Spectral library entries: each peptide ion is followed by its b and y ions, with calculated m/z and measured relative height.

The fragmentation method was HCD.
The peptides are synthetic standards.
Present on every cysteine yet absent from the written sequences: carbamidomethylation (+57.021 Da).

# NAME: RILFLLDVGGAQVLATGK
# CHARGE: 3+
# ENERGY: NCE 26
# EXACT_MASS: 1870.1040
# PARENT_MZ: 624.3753
m/z | int | Annotation
147.113 | 2 | y1
204.134 | 9 | y2
305.182 | 12 | y3
322.218 | 4 | b5^2
358.719 | 4 | y7^2
376.219 | 20 | y4
378.760 | 10 | b6^2
383.277 | 6 | b3
394.237 | 4 | y8^2
422.748 | 3 | y9^2
436.274 | 16 | b7^2
451.259 | 9 | y10^2
485.808 | 6 | b8^2
489.303 | 20 | y5
500.793 | 11 | y11^2
514.319 | 9 | b9^2
530.345 | 14 | b4
542.829 | 8 | b10^2
578.348 | 4 | b11^2
588.372 | 22 | y6
614.848 | 2 | y13^2
642.377 | 8 | b12^2
643.429 | 43 | b5
691.911 | 8 | b13^2
716.430 | 21 | y7
748.453 | 1 | b14^2
756.513 | 22 | b6
783.972 | 1 | b15^2
787.467 | 8 | y8
834.496 | 2 | b16^2
844.489 | 34 | y9
871.540 | 100 | b7
901.510 | 94 | y10
970.608 | 18 | b8
1000.579 | 9 | y11
1027.630 | 6 | b9
1084.651 | 7 | b10
1115.605 | 10 | y12
1155.688 | 5 | b11
1283.747 | 3 | b12

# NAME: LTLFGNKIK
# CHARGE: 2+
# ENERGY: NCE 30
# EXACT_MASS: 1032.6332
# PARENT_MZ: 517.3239
m/z | int | Annotation
147.113 | 15 | y1
215.139 | 54 | b2
260.197 | 5 | y2
328.223 | 4 | b3
353.716 | 8 | y6^2
388.292 | 4 | y3
410.258 | 46 | y7^2
460.782 | 38 | y8^2
475.292 | 2 | b4
502.335 | 5 | y4
559.356 | 56 | y5
706.425 | 100 | y6
774.451 | 7 | b7
819.509 | 89 | y7
887.535 | 8 | b8
920.556 | 28 | y8

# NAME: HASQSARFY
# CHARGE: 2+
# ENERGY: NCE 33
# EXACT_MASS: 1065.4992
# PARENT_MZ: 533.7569
m/z | int | Annotation
182.081 | 2 | y1
209.103 | 76 | b2
296.135 | 4 | b3
329.150 | 3 | y2
369.686 | 7 | b7^2
424.194 | 2 | b4
443.220 | 6 | b8^2
485.251 | 2 | y3
511.226 | 2 | b5
556.288 | 4 | y4
582.263 | 1 | b6
643.320 | 11 | y5
771.378 | 14 | y6
858.410 | 100 | y7
929.448 | 81 | y8